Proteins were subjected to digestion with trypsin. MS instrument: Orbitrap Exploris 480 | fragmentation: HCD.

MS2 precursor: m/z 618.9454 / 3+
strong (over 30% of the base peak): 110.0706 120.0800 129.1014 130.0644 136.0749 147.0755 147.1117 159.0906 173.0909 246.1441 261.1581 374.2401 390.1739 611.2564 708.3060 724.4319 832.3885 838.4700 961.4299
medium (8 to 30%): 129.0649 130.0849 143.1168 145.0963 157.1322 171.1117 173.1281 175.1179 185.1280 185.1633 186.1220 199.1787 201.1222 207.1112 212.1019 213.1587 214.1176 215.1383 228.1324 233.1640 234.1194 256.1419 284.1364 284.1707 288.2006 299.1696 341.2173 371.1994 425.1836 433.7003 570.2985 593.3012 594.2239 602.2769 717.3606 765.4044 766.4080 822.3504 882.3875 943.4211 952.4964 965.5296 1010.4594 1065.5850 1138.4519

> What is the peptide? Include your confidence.
[Gln->pyro-Glu]-QC[Carbamidomethyl]KPNPWEDFAQSHK - 99%

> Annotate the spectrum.
y1 +K at 147.1117; y2 +H at 284.1707; y3 +S at 371.1994; y5 +AQ at 570.2985; y6 +F at 717.3606; y7 +D at 832.3885; y8 +E at 961.4299; b5 at 611.2564; b6 +P at 708.3060; b9 +WED at 1138.4519; y1-H2O at 129.1014; y1-NH3 at 130.0849; y8-H2O at 943.4211; b5-NH3 at 594.2239; immonium H at 110.0706; immonium F at 120.0800; immonium W at 159.0906

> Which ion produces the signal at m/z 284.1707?
m/z 284.1707 is assigned as y2, that is, the last 2 residues (HK), charge 1+.